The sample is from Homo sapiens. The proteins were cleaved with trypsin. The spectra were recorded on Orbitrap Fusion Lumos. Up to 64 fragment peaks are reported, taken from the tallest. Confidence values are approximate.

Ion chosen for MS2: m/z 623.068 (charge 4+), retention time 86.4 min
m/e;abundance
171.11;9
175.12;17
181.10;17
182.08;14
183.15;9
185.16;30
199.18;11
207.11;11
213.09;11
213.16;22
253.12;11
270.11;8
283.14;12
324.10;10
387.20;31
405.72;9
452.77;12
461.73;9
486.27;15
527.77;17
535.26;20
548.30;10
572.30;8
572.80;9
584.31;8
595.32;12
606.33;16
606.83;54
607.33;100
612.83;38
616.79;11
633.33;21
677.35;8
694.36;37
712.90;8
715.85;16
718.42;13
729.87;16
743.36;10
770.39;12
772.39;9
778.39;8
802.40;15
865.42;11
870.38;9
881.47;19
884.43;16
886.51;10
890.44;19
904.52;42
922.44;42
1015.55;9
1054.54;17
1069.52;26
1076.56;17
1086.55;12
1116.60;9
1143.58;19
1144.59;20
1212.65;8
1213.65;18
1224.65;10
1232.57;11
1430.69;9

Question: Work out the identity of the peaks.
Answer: 548.30: y_5, 677.35: y_6, 778.39: y_7, 865.42: y_8, 922.44: y_9, 461.73: y_9 2+, 1069.52: y_10, 535.26: y_10 2+, 1232.57: y_11, 616.79: y_11 2+, 718.42: b_7, 886.51: b_9, 1015.55: b_10, 1144.59: b_11, 572.80: b_11 2+, 1116.60: a_11

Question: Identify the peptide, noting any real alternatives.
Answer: GPLLHISPAEELYFGSTESGEKK
Confidence in the match: 0.99
Further peaks fit a co-eluting peptide: VIIISAEGPVFSSGHDLK/3 at m/z 623.67, with 213.16: b_2, 743.36: y_7, 890.44: y_8, 1086.55: y_10, 1143.58: y_11, 1430.69: y_14